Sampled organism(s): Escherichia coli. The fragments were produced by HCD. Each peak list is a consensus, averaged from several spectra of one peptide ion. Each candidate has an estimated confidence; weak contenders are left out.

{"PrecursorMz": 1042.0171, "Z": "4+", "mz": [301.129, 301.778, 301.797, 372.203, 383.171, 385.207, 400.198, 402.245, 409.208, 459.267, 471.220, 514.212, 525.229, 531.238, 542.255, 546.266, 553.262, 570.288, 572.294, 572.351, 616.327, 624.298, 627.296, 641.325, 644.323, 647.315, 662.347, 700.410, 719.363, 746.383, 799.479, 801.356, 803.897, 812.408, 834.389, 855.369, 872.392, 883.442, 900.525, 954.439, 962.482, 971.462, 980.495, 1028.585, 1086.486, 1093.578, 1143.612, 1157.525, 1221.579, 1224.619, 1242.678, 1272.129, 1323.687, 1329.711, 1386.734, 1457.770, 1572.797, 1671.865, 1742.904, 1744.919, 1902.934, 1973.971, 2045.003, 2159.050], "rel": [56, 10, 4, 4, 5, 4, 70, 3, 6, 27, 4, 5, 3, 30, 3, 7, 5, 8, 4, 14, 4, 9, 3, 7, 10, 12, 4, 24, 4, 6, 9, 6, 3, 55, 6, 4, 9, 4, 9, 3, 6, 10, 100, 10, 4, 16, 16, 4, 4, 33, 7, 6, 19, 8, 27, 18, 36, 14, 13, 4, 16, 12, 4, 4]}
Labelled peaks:
b4 385.207
b6-17 553.262
b6 570.288
b7-17 624.298
b7 641.325
b8 801.356
b9-17 855.369
b9 872.392
b10-17 954.439
b10 971.462
b11 1086.486
b12 1157.525
Plausible peptides:
1) GEVVNAAC(+57.02)AVDAGSVDQTVQLGQVRTASLKQTGATSSAVGFN(+0.98)	0.60